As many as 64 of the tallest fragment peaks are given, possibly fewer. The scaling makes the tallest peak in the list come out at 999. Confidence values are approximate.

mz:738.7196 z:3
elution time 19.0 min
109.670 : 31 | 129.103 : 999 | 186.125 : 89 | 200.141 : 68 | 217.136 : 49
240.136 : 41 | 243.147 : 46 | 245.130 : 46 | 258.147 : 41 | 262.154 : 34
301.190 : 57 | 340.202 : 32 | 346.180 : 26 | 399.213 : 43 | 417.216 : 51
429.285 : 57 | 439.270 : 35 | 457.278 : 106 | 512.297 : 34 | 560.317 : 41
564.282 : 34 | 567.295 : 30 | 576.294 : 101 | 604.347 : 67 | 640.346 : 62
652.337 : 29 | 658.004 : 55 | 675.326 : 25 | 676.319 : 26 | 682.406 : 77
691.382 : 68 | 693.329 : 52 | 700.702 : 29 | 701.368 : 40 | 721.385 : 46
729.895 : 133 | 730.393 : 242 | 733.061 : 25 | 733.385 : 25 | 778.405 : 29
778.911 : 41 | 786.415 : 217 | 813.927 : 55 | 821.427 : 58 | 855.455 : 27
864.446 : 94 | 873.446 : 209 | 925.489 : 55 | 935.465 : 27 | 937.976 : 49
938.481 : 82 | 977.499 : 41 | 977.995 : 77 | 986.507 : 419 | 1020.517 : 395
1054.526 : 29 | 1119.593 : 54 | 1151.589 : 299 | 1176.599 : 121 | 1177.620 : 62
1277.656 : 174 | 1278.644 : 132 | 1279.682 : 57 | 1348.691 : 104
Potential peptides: {"GGKPFTAFEKPENEGLIHSR": "very high"}
PTMs: none
Error: +6.3 ppm
Explained intensity: 42%
Backbone bonds with an ion: 15 of 19
Source protein: succinate dehydrogenase (C3Y92_04765, A0A4P6HHJ3)
Residues the ladder does not order: F8-E9, N13-E14, G15-L16
Ion assignments:
243.147  b3
245.130  y2-NH3
262.154  y2
340.202  b4
346.180  int PFT
399.213  y3
417.216  int PFTA
512.297  y4
564.282  int PFTAF
567.295  y10-H2O²⁺
576.294  y10²⁺
640.346  y11²⁺
658.004  y17³⁺
682.406  y6
693.329  int PFTAFE
700.702  y18³⁺
778.405  y13²⁺
778.911  y13²⁺ M+1
813.927  y14²⁺
855.455  y15-H2O²⁺
864.446  y15²⁺
925.489  y8
935.465  b9
937.976  y16²⁺
938.481  y16²⁺ M+1
977.499  y17-H2O²⁺
977.995  y17-NH3²⁺
986.507  y17²⁺
1020.517  b19²⁺
1054.526  y9
1151.589  y10
1279.682  y11
Probable co-eluting peptide: KATGVFSPENTLGR, 2+, precursor 738.90. Ions: b2 200.141, b3 301.190, b5 457.278, y5 560.317, b6 604.347, b7 691.382, y7 786.415, y8 873.446, y10 1119.593, y12 1277.656, y13 1348.691

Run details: Sample details: material: cells; genotype: wild type; treatment: electron donor: ethanol; dose: 20 mM; medium: sulfate basal medium with cobalt and vitamin B12; time: mid-exponential phase. Protein digestion was performed with trypsin. Data were collected with HCD fragmentation on Orbitrap Exploris 480.